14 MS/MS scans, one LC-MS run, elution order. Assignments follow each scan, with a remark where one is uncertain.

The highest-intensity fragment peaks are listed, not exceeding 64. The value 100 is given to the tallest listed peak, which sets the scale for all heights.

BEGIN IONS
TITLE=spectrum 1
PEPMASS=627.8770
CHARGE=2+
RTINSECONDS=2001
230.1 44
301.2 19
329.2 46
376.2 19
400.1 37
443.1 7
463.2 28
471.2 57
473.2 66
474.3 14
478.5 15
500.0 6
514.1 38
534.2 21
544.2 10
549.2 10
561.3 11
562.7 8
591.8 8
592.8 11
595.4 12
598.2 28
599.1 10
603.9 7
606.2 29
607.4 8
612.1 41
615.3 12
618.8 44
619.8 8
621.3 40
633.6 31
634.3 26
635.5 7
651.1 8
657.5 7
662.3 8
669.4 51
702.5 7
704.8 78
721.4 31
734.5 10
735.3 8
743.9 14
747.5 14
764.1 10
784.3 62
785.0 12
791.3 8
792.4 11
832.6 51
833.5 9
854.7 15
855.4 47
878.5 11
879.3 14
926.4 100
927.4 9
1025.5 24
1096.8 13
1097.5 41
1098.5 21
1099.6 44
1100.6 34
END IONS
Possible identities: {"[TMT6plex]-VAAYSASK[TMT6plex]": "99%"}
What each peak is: 301.2 [a1]; 329.2 [b1]; 376.2 [y1]; 400.1 [b2]; 443.1 [a3]; 463.2 [y2]; 471.2 [b3]; 534.2 [y3]; 618.8 [p-H2O²⁺]; 621.3 [y4]; 634.3 [b4]; 635.5 [b4 13C]; 721.4 [b5]; 784.3 [y5]; 792.4 [b6]; 855.4 [y6]; 879.3 [b7]; 926.4 [y7]; 927.4 [y7 13C]

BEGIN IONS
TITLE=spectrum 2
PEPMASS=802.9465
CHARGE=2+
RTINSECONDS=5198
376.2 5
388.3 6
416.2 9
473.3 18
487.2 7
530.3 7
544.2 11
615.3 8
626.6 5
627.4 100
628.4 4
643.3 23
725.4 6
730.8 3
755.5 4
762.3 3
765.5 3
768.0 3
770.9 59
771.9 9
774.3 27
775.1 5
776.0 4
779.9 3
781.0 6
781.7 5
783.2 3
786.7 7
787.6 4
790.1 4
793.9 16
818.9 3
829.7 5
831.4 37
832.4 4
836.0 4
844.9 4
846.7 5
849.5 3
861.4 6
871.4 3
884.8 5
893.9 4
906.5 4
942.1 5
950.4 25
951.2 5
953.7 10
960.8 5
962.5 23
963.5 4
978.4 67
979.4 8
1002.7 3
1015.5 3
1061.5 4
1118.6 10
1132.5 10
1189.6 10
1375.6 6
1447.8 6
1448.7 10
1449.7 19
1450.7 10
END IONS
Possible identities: {"[TMT6plex]-GQ[Deamidated]AGVMGFPGPK[TMT6plex]": "98%"}
What each peak is: 376.2 [y1]; 388.3 [a2]; 416.2 [b2]; 473.3 [y2]; 487.2 [b3]; 530.3 [y3]; 544.2 [b4]; 615.3 [a5]; 627.4 [y4]; 628.4 [y4 13C]; 643.3 [b5]; 774.3 [b6 or y5]; 793.9 [p-H2O²⁺]; 831.4 [y6 or b7]; 950.4 [a8]; 962.5 [y7]; 963.5 [y7 13C]; 978.4 [b8]; 979.4 [b8 13C]; 1061.5 [y8]; 1118.6 [y9]; 1132.5 [b10]; 1189.6 [y10]

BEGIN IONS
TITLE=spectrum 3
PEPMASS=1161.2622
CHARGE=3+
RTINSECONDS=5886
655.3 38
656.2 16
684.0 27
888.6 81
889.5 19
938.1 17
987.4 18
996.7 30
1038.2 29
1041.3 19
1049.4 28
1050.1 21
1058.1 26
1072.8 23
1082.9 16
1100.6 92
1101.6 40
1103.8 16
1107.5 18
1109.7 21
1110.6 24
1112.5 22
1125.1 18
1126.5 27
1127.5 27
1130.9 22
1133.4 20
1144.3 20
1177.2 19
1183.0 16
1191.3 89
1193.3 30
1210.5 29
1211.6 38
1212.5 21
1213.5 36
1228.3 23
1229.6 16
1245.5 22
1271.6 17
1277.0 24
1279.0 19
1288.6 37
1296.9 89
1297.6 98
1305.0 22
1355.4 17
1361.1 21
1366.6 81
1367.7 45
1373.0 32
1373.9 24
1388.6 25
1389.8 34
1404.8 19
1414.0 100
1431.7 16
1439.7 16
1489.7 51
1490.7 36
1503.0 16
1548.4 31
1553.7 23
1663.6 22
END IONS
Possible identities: {"[TMT6plex]-RPGDVWTLPDQC[Carbamidomethyl]HTVTC[Carbamidomethyl]QPDGQTLLK[TMT6plex] at M+1": "50%", "[TMT6plex]-RPGDVWTLPDQC[Carbamidomethyl]HTVTC[Carbamidomethyl]Q[Deamidated]PDGQTLLK[TMT6plex]": "20%", "[TMT6plex]-RPGDVWTLPDQ[Deamidated]C[Carbamidomethyl]HTVTC[Carbamidomethyl]QPDGQTLLK[TMT6plex]": "15%"}
What each peak is, taking the likeliest candidate: 655.3 [b4]; 656.2 [b4 13C]; 684.0 [b10²⁺]; 888.6 [y6]; 889.5 [y6 13C]; 938.1 [b14-H2O²⁺]; 996.7 [b15²⁺]; 1058.1 [y16²⁺]; 1100.6 [y8]; 1101.6 [y8 13C]; 1191.3 [b18²⁺]; 1211.6 [y9-NH3 or y19-H2O²⁺]; 1271.6 [y20²⁺]; 1296.9 [b20²⁺]; 1366.6 [b10]; 1367.7 [b10 13C]; 1388.6 [y10]; 1389.8 [b22²⁺]; 1404.8 [y22-H2O²⁺]; 1414.0 [y22²⁺]; 1489.7 [y11]; 1490.7 [y11 13C]; 1548.4 [y25²⁺]; 1553.7 [b25²⁺]

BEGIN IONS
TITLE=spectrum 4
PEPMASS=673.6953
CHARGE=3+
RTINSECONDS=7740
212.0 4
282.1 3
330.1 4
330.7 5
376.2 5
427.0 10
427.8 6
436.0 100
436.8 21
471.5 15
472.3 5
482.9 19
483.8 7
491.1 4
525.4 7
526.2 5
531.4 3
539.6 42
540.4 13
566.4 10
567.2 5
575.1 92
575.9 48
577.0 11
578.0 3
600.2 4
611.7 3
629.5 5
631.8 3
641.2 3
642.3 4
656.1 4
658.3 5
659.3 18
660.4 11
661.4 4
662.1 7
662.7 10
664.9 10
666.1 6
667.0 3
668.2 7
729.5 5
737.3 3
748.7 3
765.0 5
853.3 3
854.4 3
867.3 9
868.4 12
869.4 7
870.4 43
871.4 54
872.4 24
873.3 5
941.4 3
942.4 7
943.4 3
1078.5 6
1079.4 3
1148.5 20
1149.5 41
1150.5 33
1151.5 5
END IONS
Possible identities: {"[TMT6plex]-DGFFGN[Deamidated]PLAPNPADK[TMT6plex]": "60%", "[TMT6plex]-DGFFGNPLAPNPADK[TMT6plex] at M+1": "10%", "[TMT6plex]-DGFFGNPLAPN[Deamidated]PADK[TMT6plex]": "5%"}
What each peak is, taking the likeliest candidate: 376.2 [y1]; 436.0 [y6²⁺]; 471.5 [y7²⁺]; 491.1 [y2]; 539.6 [b8²⁺]; 566.4 [b9-H2O²⁺]; 575.1 [b9²⁺]; 641.2 [y4-H2O]; 642.3 [y4-NH3]; 659.3 [y4]; 662.7 [y11²⁺]; 729.5 [b12²⁺]; 765.0 [b13²⁺]; 868.4 [b6]; 869.4 [b6 13C]; 870.4 [y6]; 941.4 [y7]; 1078.5 [b8]; 1079.4 [b8 13C]; 1149.5 [b9]; 1150.5 [b9 13C]

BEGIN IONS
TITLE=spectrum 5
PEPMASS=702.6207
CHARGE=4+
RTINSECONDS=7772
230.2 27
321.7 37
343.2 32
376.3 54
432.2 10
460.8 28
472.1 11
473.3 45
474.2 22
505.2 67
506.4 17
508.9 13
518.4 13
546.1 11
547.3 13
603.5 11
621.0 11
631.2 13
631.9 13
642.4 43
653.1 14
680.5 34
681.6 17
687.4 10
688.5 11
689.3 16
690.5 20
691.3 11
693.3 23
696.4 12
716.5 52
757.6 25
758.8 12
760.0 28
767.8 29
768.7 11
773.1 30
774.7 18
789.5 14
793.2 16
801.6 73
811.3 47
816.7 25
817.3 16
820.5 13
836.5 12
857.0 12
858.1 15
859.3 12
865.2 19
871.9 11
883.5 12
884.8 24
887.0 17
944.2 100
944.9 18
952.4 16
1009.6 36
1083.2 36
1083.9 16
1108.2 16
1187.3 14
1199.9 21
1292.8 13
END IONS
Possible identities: {"[TMT6plex]-ALC[Carbamidomethyl]DRDVTVTAIGIGDMFHEK[TMT6plex] at M+1": "90%"}
What each peak is: 321.7 [y3²⁺]; 376.3 [y1]; 460.8 [y5²⁺]; 505.2 [y2]; 506.4 [y2 13C]; 518.4 [y6²⁺]; 603.5 [y8²⁺]; 631.9 [y9²⁺]; 642.4 [y3]; 688.5 [y10²⁺]; 689.3 [b4]; 716.5 [b11²⁺]; 773.1 [b12²⁺]; 774.7 [y12²⁺]; 789.5 [y4]; 801.6 [b13²⁺]; 811.3 [b20³⁺]; 858.1 [b14²⁺]; 944.2 [b16²⁺]; 1009.6 [b17²⁺]; 1083.2 [b18²⁺]

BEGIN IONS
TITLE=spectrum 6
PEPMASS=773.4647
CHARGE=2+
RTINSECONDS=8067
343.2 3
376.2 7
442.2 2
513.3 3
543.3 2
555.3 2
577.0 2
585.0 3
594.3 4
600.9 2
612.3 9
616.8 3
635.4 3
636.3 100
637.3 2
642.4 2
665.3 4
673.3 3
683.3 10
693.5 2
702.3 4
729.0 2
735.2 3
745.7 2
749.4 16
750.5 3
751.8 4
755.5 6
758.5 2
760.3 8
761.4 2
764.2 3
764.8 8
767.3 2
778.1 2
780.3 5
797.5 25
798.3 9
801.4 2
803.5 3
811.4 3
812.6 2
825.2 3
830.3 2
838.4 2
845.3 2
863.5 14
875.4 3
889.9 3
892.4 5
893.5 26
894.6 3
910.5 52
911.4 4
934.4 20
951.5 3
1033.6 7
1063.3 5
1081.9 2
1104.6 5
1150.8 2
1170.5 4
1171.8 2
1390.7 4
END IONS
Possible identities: {"SLLQAVANLPYK[TMT6plex]": "99%"}
What each peak is: 376.2 [y1]; 442.2 [b4]; 513.3 [b5]; 594.3 [b6-H2O]; 612.3 [b6]; 616.8 [y9²⁺]; 636.3 [y3]; 637.3 [y3 13C]; 665.3 [b7-H2O]; 673.3 [y10²⁺]; 683.3 [b7]; 749.4 [y4]; 750.5 [y4 13C]; 780.3 [b8-NH3]; 797.5 [b8]; 863.5 [y5]; 892.4 [b9-H2O]; 893.5 [b9-NH3]; 894.6 [b9-NH3 13C]; 910.5 [b9]; 911.4 [b9 13C]; 934.4 [y6]; 1033.6 [y7]; 1104.6 [y8]; 1170.5 [b11]

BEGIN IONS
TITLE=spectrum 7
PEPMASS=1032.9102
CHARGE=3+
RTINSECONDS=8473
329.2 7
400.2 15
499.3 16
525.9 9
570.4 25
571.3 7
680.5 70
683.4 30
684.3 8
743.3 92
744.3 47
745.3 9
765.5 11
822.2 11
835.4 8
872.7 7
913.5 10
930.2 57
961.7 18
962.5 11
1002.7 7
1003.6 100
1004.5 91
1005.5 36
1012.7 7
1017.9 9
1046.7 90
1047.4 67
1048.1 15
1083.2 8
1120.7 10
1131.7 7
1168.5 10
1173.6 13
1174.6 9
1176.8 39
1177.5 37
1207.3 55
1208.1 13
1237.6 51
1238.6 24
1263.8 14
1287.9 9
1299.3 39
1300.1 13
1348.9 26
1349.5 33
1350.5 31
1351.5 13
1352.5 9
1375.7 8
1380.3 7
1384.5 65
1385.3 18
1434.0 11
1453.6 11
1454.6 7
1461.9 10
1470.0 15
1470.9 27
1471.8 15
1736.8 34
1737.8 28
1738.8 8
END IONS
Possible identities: {"[TMT6plex]-VAVAIPNRPPDAVLTDTTSLNQAALYR at M+1": "90%"}
What each peak is: 329.2 [b1]; 400.2 [b2]; 499.3 [b3]; 525.9 [b8²⁺]; 570.4 [b4]; 571.3 [b4 13C]; 680.5 [b11²⁺]; 683.4 [b5]; 684.3 [b5 13C]; 765.5 [b13²⁺]; 822.2 [b14²⁺]; 835.4 [y7]; 872.7 [b15²⁺]; 930.2 [b16²⁺]; 1207.3 [y22²⁺]; 1237.6 [y11]; 1238.6 [y11 13C]; 1263.8 [y23²⁺]; 1287.9 [b23²⁺]; 1299.3 [y24²⁺]; 1348.9 [y25²⁺]; 1384.5 [y26²⁺]; 1453.6 [y13]; 1454.6 [y13 13C]; 1736.8 [y16]; 1737.8 [y16 13C]

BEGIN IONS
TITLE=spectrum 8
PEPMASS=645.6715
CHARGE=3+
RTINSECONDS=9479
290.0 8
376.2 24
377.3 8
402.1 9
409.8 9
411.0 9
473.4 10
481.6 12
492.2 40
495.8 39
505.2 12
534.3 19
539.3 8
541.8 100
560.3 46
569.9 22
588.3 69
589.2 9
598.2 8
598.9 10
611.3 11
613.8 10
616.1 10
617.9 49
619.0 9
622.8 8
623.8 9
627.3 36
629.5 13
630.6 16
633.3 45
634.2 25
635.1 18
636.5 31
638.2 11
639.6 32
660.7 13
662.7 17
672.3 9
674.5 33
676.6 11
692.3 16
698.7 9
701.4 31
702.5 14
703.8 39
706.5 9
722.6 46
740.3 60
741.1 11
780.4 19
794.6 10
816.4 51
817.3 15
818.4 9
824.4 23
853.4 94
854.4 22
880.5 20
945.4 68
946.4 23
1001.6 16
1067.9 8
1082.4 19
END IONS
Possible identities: {"[TMT6plex]-FN[Deamidated]TFIHEDIWNIR": "99%"}
What each peak is: 402.1 [y3]; 473.4 [y7²⁺]; 492.2 [b2]; 495.8 [b6²⁺]; 541.8 [y8²⁺]; 560.3 [b7²⁺]; 588.3 [y4]; 589.2 [y4 13C]; 617.9 [b8²⁺]; 639.6 [p-H2O³⁺]; 672.3 [y10²⁺]; 674.5 [b9²⁺]; 701.4 [y5]; 702.5 [y5 13C]; 722.6 [y11²⁺]; 740.3 [b4]; 741.1 [b4 13C]; 780.4 [y12²⁺]; 816.4 [y6]; 817.3 [y6 13C]; 824.4 [b11²⁺]; 853.4 [b5]; 854.4 [b5 13C]; 945.4 [y7]; 946.4 [y7 13C]; 1082.4 [y8]

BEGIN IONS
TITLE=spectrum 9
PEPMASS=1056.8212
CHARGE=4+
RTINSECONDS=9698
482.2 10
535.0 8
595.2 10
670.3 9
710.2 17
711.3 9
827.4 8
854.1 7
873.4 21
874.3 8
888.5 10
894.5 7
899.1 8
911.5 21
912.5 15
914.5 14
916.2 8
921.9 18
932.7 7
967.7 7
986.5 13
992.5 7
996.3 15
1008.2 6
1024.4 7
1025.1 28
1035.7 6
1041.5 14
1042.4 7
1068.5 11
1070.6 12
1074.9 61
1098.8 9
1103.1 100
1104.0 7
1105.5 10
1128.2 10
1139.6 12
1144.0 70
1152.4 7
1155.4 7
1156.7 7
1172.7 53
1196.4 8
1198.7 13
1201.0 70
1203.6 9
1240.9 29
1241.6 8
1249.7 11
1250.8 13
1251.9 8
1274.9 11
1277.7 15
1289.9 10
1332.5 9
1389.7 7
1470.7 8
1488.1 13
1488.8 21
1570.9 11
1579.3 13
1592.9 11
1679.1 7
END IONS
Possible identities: not identified

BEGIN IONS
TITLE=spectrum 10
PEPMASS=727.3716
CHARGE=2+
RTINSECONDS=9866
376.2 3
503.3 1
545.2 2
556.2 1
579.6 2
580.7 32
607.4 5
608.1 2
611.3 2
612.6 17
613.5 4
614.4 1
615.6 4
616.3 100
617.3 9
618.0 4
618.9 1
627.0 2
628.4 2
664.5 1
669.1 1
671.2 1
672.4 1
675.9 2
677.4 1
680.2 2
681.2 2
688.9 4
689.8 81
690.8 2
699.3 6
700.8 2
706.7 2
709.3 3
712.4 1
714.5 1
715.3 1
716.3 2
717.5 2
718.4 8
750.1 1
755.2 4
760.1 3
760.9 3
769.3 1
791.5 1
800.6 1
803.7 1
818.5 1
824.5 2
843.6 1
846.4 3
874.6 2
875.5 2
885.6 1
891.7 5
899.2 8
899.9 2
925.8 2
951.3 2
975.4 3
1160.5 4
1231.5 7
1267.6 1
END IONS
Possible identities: {"[TMT6plex]-C[Carbamidomethyl]LPVFENAAFG": "90%"}
What each peak is: 608.1 [y6]; 699.3 [b4]; 718.4 [p-H2O²⁺]; 755.2 [y7]; 846.4 [b5]; 951.3 [y9]; 975.4 [b6]; 1160.5 [b8]; 1231.5 [b9]

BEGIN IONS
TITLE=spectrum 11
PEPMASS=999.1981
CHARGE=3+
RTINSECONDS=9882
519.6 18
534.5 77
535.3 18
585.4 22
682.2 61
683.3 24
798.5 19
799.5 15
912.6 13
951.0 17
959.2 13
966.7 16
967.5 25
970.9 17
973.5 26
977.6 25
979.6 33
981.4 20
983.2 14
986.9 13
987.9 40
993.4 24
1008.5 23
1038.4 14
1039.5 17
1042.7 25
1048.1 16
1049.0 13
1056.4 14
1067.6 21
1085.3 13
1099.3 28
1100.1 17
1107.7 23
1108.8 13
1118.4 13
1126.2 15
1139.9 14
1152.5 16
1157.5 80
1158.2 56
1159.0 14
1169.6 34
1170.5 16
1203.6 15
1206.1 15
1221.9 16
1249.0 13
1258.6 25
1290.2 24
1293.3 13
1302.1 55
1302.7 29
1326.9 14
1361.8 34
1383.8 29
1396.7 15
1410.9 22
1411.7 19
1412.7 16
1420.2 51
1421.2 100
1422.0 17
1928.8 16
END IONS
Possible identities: {"[TMT6plex]-YSSDVQEMILSSATADRIPIAVSGVR at M+1": "55%"}
What each peak is: 534.5 [y10²⁺]; 585.4 [b8²⁺]; 682.2 [b4]; 683.3 [b4 13C]; 798.5 [y8]; 1038.4 [b7]; 1042.7 [b17²⁺]; 1067.6 [y10]; 1099.3 [b18²⁺]; 1107.7 [y21²⁺]; 1152.5 [b8-NH3]; 1157.5 [y22²⁺]; 1169.6 [b8]; 1170.5 [b8 13C]; 1258.6 [y24²⁺]; 1302.1 [y25²⁺]; 1410.9 [b25²⁺]

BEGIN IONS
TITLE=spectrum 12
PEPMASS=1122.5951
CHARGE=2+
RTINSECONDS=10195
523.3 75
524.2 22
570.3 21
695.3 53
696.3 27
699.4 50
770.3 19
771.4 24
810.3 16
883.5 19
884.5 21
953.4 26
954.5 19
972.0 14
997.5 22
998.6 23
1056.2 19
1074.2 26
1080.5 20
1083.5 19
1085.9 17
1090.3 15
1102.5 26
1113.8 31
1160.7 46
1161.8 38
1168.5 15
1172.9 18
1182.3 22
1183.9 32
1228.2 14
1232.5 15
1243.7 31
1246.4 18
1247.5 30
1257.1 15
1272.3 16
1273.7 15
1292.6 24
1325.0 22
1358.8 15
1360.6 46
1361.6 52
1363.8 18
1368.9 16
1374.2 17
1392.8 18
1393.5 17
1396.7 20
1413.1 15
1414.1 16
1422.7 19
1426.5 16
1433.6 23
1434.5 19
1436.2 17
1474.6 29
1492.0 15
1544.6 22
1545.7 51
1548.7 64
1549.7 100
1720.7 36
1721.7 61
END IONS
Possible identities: {"[TMT6plex]-LNLEAIN[Deamidated]YMAADGDFK[TMT6plex]": "60%", "[TMT6plex]-LNLEAINYMAADGDFK[TMT6plex] at M+1": "25%"}
What each peak is, taking the likeliest candidate: 523.3 [y2]; 524.2 [y2 13C]; 570.3 [b3]; 695.3 [y4]; 696.3 [y4 13C]; 699.4 [b4]; 770.3 [b5]; 810.3 [y5]; 883.5 [b6]; 998.6 [b7]; 1083.5 [y8]; 1113.8 [p-H2O²⁺]; 1292.6 [b9]; 1361.6 [y10]; 1474.6 [y11]; 1545.7 [y12]; 1549.7 [b12]; 1721.7 [b14]

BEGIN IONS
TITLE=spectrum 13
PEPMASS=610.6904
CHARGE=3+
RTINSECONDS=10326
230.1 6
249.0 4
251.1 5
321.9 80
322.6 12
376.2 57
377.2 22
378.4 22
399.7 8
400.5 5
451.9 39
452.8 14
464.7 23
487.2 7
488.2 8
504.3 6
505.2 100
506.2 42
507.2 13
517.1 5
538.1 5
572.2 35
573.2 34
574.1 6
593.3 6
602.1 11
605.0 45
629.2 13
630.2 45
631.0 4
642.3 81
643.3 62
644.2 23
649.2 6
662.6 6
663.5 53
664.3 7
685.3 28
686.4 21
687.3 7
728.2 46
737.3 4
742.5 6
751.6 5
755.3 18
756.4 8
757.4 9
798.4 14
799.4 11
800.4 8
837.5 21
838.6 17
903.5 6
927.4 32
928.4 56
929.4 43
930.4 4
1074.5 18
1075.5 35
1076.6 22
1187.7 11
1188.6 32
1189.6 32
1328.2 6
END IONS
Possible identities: {"[TMT6plex]-VQDLLEFLHEK[TMT6plex] at M+1": "35%", "[TMT6plex]-VQ[Deamidated]DLLEFLHEK[TMT6plex]": "20%"}
What each peak is, taking the likeliest candidate: 321.9 [y3²⁺]; 376.2 [y1]; 399.7 [b5²⁺]; 451.9 [y5²⁺]; 464.7 [b6²⁺]; 487.2 [y2-H2O]; 488.2 [y2-NH3]; 505.2 [y2]; 506.2 [y2 13C]; 572.2 [b3]; 629.2 [y8²⁺]; 642.3 [y3]; 662.6 [b9²⁺]; 685.3 [b4]; 737.3 [y4-H2O]; 755.3 [y4]; 756.4 [y4 13C]; 798.4 [b5]; 927.4 [b6]; 1074.5 [b7]; 1187.7 [b8]

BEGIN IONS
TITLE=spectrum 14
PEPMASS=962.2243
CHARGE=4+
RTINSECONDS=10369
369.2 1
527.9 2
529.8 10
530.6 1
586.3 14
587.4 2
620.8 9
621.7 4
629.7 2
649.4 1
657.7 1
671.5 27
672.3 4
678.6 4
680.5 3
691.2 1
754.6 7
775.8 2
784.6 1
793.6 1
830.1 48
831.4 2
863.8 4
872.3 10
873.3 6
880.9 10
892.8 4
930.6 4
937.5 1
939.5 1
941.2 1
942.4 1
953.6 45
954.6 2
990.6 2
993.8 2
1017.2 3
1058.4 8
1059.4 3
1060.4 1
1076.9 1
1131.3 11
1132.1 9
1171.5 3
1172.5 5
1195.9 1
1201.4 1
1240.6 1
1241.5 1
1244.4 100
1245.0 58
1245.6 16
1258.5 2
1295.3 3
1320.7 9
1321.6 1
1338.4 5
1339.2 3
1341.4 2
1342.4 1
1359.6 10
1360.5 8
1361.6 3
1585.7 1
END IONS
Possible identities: no confident match

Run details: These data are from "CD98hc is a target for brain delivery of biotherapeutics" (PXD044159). Organism of origin: Homo sapiens. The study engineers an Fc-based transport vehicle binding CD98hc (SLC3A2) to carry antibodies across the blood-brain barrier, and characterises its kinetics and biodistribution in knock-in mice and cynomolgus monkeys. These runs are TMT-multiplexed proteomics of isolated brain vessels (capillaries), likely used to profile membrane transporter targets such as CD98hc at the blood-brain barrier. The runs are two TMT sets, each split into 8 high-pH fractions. Brain capillaries lysed in DDM buffer, sonicated, reduced/alkylated, TCA-precipitated, LysC/trypsin digested, TMT 10-plex labelled, pooled, high-pH reversed-phase fractionated into 8 fractions; LC-MS2/MS3 on Orbitrap Fusion. The digest was prepared with trypsin. Fragmentation by CID; spectra measured on Orbitrap Fusion. Fragments were measured at unit resolution, so match them within 0.5 m/z.